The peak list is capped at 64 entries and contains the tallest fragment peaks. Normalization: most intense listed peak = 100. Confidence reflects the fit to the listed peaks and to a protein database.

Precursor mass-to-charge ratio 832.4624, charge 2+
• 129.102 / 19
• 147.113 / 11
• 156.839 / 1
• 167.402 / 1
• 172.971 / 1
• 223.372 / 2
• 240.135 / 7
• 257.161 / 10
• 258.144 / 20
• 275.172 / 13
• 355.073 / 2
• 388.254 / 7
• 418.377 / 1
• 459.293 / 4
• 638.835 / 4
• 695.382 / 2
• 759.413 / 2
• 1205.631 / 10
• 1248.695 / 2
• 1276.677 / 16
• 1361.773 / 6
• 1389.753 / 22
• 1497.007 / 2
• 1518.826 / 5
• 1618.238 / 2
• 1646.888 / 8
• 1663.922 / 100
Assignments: 147.11 y1 +K; 275.17 y2 +Q; 388.25 y3 +L; 459.29 y4 +A; 258.14 b2 +KE; 1205.63 b9; 1276.68 b10 +A; 638.84 b10(2+); 1389.75 b11 +L; 695.38 b11(2+); 759.41 b12(2+) +Q; 129.10 y1-H2O; 257.16 y2-H2O; 240.14 b2-H2O; 1663.92 precursor
Proposed sequence: KELERYWSLALQK
Certainty: fairly confident, 90%
Lower-ranked matches: none
Mods: none
Molecular formula: C77H122N20O21
Precursor error: +0.5 ppm
Cleavages seen: 5 of 12
Protein: SnoaL-like domain-containing protein (NVIE_025250, A0A060HNS6)
Position in protein: 59-71
Protein's organism: Nitrososphaera viennensis
Precursor neutral mass: 1662.910 Da
Stretches of unproven order: K1-E2, L3-L9

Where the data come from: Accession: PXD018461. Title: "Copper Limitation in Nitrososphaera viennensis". Species: Nitrososphaera viennensis EN76. Recorded for this sample: strain: EN76; material: cells; treatment: copper limitation (TETA chelator); time: 13 days; extract: TRIzol protein extract. Cleavage enzyme: trypsin. Data acquired on Q Exactive Plus. Peaks come from MaxQuant's processed lists, in which most multiply charged fragments are given as 1+.